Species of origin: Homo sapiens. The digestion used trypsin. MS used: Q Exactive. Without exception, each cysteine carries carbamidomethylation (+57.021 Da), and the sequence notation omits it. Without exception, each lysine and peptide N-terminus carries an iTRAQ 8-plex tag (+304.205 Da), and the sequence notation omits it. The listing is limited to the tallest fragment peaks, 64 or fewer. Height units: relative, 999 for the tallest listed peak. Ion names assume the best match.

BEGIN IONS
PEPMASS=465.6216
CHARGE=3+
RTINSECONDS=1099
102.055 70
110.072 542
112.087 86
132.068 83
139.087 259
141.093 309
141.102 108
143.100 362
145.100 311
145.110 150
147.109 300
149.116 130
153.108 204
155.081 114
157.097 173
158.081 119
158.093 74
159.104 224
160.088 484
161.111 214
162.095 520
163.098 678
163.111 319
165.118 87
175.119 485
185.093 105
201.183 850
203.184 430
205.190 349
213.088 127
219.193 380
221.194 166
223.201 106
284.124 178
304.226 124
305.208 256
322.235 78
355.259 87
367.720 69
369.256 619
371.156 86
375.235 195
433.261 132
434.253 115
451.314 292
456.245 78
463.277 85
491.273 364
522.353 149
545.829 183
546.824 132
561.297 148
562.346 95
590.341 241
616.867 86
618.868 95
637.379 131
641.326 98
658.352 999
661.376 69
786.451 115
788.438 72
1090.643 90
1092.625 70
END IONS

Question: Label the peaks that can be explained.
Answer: 175.119 [y1]; 375.235 [y3]; 561.297 [y5]; 658.352 [y6]; 369.256 [b1²⁺]; 158.093 [y1-NH3]; 641.326 [y6-NH3]; 1090.643 [b5-NH3]; 284.124 [internal PGE]; 371.156 [internal PGES]; 102.055 [immonium E]; 112.087 [immonium R-NH3]

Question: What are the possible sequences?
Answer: KPGESLR
Chance of being right: 95%